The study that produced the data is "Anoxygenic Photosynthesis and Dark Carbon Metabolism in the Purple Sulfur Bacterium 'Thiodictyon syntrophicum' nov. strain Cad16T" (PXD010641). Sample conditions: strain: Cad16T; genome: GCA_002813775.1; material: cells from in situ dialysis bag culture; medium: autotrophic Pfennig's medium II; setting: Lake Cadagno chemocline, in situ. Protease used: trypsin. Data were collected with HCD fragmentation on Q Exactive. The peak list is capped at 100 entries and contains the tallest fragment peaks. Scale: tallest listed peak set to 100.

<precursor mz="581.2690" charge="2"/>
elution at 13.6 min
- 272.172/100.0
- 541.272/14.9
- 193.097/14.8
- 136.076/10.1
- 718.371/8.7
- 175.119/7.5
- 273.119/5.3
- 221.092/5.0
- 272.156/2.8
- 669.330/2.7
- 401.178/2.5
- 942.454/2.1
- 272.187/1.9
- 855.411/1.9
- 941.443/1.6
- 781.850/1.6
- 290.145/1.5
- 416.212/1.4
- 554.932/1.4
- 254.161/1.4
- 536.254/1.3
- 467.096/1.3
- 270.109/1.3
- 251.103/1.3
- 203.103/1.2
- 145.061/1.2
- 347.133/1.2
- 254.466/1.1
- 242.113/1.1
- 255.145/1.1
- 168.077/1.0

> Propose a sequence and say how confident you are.
GYSGQQPGDPR, probability 99%

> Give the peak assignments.
136.076 Y immonium | 145.061 SG internal | 175.119 y1 | 193.097 a2 | 221.092 b2 | 251.103 YS internal | 254.161 y2-H2O | 255.145 y2-NH3 | 270.109 PGD internal | 272.172 y2 | 273.119 SGQ internal | 347.133 b4-H2O | 401.178 SGQQ internal | 541.272 y5 | 669.330 y6 | 941.443 y9

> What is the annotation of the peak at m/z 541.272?
Identity of m/z 541.272: y5 - the last 5 residues (PGDPR), charge 1+.

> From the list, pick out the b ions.
b2.

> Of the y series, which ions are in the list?
y1, y2, y5, y6 and y9.